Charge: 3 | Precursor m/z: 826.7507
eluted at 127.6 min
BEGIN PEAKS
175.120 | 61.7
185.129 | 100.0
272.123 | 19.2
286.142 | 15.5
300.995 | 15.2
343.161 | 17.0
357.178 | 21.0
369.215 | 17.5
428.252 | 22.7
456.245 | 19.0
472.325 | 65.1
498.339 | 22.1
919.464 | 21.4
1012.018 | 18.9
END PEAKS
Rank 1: ALGDVWPYVDELFRDDDLIAR - 90%
Chemical formula: C113H168N28O35 | Monoisotopic mass: 2477.2227 Da | Precursor mass error: +3.1 ppm | Matched intensity: 74% | Cleavages seen: 5 of 20 | Measured neutral mass: 2477.230 Da | Order not fixed by the main ion series: A1-L2, G3-D4, W6-D17, L18-A20
Ions assigned: 175.120: y1+, 472.325: y4+, 185.129: b2+, 357.178: b4+, 456.245: b5+, 428.252: a5+, 272.123: internal-GDV, 286.142: internal-LGD

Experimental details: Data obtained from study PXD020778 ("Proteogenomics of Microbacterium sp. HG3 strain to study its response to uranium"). Organism: Microbacterium sp. Sample conditions: strain: HG3. The protease here was trypsin. Run on Q Exactive HF.